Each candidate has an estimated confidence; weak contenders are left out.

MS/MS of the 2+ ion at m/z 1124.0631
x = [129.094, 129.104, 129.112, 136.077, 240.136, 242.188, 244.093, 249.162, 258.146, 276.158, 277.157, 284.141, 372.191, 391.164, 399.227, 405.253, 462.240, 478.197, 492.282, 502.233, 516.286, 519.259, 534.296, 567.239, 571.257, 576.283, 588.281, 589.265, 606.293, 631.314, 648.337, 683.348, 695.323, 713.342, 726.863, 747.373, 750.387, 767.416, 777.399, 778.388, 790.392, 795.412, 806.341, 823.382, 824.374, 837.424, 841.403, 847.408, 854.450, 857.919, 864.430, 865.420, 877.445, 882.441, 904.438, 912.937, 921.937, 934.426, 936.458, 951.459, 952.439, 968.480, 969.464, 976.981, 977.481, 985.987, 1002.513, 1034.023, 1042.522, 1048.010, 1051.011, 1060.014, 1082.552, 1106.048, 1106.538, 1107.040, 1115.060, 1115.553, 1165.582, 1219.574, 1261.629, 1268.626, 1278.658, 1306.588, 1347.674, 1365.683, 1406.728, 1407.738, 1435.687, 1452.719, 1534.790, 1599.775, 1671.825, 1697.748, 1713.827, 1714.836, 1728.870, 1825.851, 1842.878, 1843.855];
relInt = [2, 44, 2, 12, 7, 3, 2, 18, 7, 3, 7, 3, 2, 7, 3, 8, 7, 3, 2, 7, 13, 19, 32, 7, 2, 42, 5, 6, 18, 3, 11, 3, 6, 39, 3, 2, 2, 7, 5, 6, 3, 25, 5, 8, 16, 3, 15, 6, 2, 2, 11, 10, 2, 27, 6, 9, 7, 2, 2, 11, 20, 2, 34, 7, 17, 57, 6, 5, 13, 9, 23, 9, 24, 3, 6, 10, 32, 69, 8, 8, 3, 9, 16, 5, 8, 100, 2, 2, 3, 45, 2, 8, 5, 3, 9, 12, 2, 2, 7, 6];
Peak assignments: 276.158 -> y2; 462.240 -> y3; 519.259 -> y4; 576.283 -> y5; 713.342 -> y6; 841.403 -> y7; 969.464 -> y8; 1082.552 -> y9; 1268.626 -> y10; 1365.683 -> y11; 683.348 -> y11(2+); 1452.719 -> y12; 726.863 -> y12(2+); 1599.775 -> y13; 1713.827 -> y14; 1842.878 -> y15; 921.937 -> y15(2+); 985.987 -> y16(2+); 1042.522 -> y17(2+); 277.157 -> b2; 405.253 -> b3; 534.296 -> b4; 648.337 -> b5; 795.412 -> b6; 882.441 -> b7; 1165.582 -> b9; 1278.658 -> b10; 1406.728 -> b11; 1534.790 -> b12; 1671.825 -> b13; 1728.870 -> b14; 1051.011 -> b17(2+); 129.104 -> y1-H2O; 258.146 -> y2-H2O; 502.233 -> y4-NH3; 695.323 -> y6-H2O; 823.382 -> y7-H2O; 824.374 -> y7-NH3; 951.459 -> y8-H2O; 952.439 -> y8-NH3; 1347.674 -> y11-H2O; 1435.687 -> y12-NH3; 1825.851 -> y15-NH3; 912.937 -> y15-H2O(2+); 976.981 -> y16-H2O(2+); 1034.023 -> y17-NH3(2+); 516.286 -> b4-H2O; 631.314 -> b5-NH3; 777.399 -> b6-H2O; 778.388 -> b6-NH3; 864.430 -> b7-H2O; 865.420 -> b7-NH3; 1261.629 -> b10-NH3; 977.481 -> b16-H2O(2+); 249.162 -> a2; 767.416 -> a6; 854.450 -> a7; 1115.060 -> precursor-H2O(2+); 1115.553 -> precursor-NH3(2+); 242.188 -> int. LK; 244.093 -> int. EN; 284.141 -> int. PW; 372.191 -> int. KEN; 391.164 -> int. ENF; 478.197 -> int. ENFS; 136.077 -> imm Y; 1407.738 -> b11 iso1; 1714.836 -> y14 iso1
Likeliest peptide: YLKENFSPWIQQHGGWEK 99%
Mods: none
Chemical formula: C106H147N27O28
Theoretical neutral mass: 2246.0909 Da
Precursor mass error: +9.2 ppm
Intensity explained: 86%
From protein: Apoptosis facilitator Bcl-2-like protein 14 (BCL2L14, Q9BZR8)
Protein positions: 300-317
Taxon: Homo sapiens
Order not fixed by the main ion series: none

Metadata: Derived from Homo sapiens. The digest was prepared with trypsin. MS2 fragmentation method: HCD.